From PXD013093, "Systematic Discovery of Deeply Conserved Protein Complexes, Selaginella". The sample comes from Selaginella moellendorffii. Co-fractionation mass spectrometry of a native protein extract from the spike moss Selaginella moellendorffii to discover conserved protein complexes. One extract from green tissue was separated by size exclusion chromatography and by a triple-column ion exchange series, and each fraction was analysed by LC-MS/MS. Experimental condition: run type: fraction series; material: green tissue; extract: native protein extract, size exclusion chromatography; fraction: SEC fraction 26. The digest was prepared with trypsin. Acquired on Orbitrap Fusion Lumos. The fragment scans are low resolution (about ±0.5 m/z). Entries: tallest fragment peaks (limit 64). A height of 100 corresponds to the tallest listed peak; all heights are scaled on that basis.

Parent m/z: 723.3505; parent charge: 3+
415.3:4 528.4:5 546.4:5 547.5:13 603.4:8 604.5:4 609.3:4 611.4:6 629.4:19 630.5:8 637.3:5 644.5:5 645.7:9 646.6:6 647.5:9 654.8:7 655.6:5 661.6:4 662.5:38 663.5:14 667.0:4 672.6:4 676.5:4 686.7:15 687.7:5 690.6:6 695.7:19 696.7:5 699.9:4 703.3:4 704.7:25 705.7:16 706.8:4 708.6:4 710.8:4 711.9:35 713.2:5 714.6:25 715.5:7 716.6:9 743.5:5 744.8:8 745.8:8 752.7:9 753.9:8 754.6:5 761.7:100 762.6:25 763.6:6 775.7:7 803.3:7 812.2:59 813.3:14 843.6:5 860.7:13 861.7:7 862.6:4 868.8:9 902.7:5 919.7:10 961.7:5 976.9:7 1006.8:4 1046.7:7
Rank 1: ESDTLTPGDKYTVVDTDVGR
Probability: 0.99
Formula: C91H146N24O37; Theoretical neutral mass: 2167.0281 Da; Error: +0.7 ppm; Intensity explained: 52%; Backbone bonds with an ion: 8 of 19; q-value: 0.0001; Protein's organism: Selaginella moellendorffii; Observed mass: 2167.030 Da
Ion assignments: {"415.3": "b4-H2O", "528.4": "b5-H2O", "546.4": "b5", "547.5": "y5", "629.4": "b6-H2O", "630.5": "b6-H2O iso1", "644.5": "y6-H2O", "647.5": "b6", "662.5": "y6", "663.5": "y6 iso1", "695.7": "b13-H2O(2+)", "704.7": "b13(2+)", "743.5": "y7-H2O", "752.7": "y14-H2O(2+)", "761.7": "y14(2+) or y7", "812.2": "y15(2+)", "843.6": "y8-NH3", "860.7": "y8", "861.7": "y8 iso1", "868.8": "y16(2+)", "961.7": "y9"}